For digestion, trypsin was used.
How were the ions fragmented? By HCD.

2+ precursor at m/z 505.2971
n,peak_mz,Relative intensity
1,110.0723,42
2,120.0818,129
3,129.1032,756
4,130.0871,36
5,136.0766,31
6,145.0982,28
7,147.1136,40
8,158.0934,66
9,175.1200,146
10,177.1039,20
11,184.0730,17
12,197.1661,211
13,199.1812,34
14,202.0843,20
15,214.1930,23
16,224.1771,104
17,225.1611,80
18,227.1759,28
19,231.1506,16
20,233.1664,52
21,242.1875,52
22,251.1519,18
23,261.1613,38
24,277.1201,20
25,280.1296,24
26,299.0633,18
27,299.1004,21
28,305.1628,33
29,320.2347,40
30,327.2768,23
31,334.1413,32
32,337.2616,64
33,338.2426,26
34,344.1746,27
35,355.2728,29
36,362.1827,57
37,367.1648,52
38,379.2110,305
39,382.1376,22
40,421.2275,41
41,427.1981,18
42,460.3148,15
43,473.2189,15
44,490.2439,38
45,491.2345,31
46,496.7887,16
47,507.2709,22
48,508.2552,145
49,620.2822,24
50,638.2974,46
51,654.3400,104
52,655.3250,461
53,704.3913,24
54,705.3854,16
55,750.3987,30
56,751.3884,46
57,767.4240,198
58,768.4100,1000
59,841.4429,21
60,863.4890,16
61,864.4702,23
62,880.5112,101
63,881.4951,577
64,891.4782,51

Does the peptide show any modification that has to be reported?
Yes. The peptide carries the following: deamidation on Q5.

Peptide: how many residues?
Number of residues: 8.

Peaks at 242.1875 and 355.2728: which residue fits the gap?
The separation is 113.0853, consistent with leucine or isoleucine (L/I) at residue mass 113.0841.

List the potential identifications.
* KLLFQ(deam)GFR, probability 99%

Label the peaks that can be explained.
{"120.0818": "imm. F", "158.0934": "y1-NH3+", "175.1200": "y1+", "199.1812": "internal LL-CO", "214.1930": "a2+", "224.1771": "b2-H2O+", "225.1611": "b2-NH3+", "227.1759": "internal LL", "233.1664": "internal LF-CO", "242.1875": "b2+", "261.1613": "internal LF", "277.1201": "internal FQ(deam)", "305.1628": "y2-NH3+", "327.2768": "a3+", "334.1413": "internal FQ(deam)G", "337.2616": "b3-H2O+", "338.2426": "b3-NH3+", "355.2728": "b3+", "362.1827": "y3-NH3+", "379.2110": "y3+", "490.2439": "y4-H2O+", "496.7887": "prec-NH3++", "508.2552": "y4+", "638.2974": "y5-NH3+", "655.3250": "y5+", "751.3884": "y6-NH3+", "768.4100": "y6+", "864.4702": "y7-NH3+", "881.4951": "y7+"}

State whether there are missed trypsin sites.
1 missed, following K1.

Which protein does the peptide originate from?
Serine/threonine-protein kinase B-raf (BRAF, P15056), residues 253 to 260.

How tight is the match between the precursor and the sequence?
The expected m/z is 505.2951, making the error +4.0 ppm.

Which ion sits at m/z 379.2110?
m/z 379.2110 represents y3+, namely the last 3 residues (GFR), charge 1+.